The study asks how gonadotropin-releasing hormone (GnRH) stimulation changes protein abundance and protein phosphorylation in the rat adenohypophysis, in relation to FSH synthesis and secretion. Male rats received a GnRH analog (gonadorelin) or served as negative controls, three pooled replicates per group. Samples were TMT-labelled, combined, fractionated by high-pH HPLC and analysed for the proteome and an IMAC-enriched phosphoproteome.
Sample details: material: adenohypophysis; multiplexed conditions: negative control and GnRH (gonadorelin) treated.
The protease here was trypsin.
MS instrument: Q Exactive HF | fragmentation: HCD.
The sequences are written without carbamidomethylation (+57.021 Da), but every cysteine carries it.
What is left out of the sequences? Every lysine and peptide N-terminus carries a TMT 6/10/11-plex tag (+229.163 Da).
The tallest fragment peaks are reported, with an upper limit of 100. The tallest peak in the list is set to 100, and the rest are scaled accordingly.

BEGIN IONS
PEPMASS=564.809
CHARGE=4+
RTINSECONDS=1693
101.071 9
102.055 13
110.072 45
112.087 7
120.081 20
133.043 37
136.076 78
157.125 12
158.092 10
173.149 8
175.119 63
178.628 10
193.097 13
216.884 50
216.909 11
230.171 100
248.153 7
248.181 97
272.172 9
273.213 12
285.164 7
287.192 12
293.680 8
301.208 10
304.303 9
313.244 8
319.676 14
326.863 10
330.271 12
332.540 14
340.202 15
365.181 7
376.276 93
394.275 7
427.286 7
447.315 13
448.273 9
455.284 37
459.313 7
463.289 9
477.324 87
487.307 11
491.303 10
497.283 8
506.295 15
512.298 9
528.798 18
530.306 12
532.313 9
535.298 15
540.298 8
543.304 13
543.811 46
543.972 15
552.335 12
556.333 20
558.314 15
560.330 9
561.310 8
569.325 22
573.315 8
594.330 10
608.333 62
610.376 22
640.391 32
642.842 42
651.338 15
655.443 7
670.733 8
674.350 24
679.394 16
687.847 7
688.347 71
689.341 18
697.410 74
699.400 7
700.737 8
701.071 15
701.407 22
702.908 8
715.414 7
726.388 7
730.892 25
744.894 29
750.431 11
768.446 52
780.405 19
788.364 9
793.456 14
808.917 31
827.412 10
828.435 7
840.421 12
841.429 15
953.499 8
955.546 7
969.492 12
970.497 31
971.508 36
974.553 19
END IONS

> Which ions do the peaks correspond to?
y1+ +K (376.276) | y2+ +T (477.324) | y3+ +Y (640.391) | y4+ +G (697.410) | y5+ +A (768.446) | b1+ +G (287.192) | b3+ +PA (455.284) | b4+ +N (569.325) | b6++ +CK (543.811) | b7++ +E (608.333) | b8++ +C (688.347) | b9++ +I (744.894) | b10++ +A (780.405) | b11++ +G (808.917) | y2-H2O+ (459.313) | y4-H2O+ (679.394) | y4-H2O++ (340.202) | y5-H2O+ (750.431) | b6-NH3++ (535.298) | a3+ (427.286) | imm(E) (102.055) | imm(C(cam)) (133.043) | imm(Y) (136.076) | intact tag (230.171)

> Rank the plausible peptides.
GPANCKECIAGYTK 99%